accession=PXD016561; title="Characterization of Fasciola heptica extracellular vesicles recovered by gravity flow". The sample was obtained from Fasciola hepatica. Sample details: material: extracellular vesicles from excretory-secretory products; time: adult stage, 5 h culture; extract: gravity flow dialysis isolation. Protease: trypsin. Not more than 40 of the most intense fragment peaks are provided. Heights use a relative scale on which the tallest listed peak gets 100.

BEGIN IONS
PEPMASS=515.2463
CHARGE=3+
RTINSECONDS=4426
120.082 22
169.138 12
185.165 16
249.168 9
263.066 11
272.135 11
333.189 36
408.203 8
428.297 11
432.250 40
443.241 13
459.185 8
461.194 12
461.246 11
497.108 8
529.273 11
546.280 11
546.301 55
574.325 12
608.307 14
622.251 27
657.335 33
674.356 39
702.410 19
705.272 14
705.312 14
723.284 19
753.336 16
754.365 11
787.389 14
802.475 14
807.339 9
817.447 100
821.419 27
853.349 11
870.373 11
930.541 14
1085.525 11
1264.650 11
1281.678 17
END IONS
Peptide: DM[+15.9949]PVYTFQNVTGR (99%)
Chemical formula: C67H102N18O22S
Monoisotopic mass: 1542.7137 Da
Error: +2.2 ppm
Matched intensity: 49%
Protein match: Phospholipid-transporting ATPase (D915_003458, A0A4E0RFL8)
Position in protein: 722-734
Residues whose order the peaks leave open: D1-M2, P3-V4, T11-R13
Fragment matches: 546.301 (y5+) | 432.250 (y4+) | 674.356 (y6+) | 333.189 (y3+) | 657.335 (y6-NH3+) | 622.251 (b5+) | 821.419 (y7+) | 120.082 (immonium F) | 1281.678 (y11+) | 608.307 (int. PVYTF) | 263.066 (b2+) | 529.273 (y5-NH3+) | 870.373 (b7+) | 1085.525 (y9+) | 1264.650 (y11-NH3+) | 459.185 (b4+)